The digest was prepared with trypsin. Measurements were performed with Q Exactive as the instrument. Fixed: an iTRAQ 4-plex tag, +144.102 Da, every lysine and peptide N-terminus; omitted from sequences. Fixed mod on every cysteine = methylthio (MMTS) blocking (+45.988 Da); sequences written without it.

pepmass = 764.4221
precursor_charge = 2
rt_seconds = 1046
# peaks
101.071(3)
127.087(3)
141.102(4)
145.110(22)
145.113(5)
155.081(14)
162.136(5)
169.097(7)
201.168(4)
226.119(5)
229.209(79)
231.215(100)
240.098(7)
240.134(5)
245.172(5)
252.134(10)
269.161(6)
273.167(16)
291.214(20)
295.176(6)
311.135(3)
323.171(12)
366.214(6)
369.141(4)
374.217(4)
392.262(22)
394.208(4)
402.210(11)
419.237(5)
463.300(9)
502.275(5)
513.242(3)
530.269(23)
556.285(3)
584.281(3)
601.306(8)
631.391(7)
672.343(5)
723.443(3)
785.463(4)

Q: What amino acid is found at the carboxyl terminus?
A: It is lysine (K).

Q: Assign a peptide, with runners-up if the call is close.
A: QEQAAAPGPAATK - high

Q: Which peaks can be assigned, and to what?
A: b3+ (530.269), y2+ (392.262), whole tag (145.110), y1+ (291.214), b1+ (273.167), int(APGP) (323.171), b2+ (402.210), int(PGP) (252.134), y3+ (463.300), b4+ (601.306), y5+ (631.391), a1+ (245.172), int(APG) (226.119), a3+ (502.275), int(AAP) (240.134), b5+ (672.343), int(PGPAA) (394.208), a2+ (374.217), y7+ (785.463), b4-NH3+ (584.281), b3-NH3+ (513.242), imm(Q) (101.071)

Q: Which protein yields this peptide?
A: Cell cycle exit and neuronal differentiation protein 1 (Cend1, Q9JKC6), residues 49 to 61.

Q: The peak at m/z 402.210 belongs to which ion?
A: Peak at m/z 402.210, assigned b2+: the first 2 residues (QE), charge 1+.

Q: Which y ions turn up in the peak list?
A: y1, y2, y3, y5 and y7.

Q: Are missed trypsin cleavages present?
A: Zero.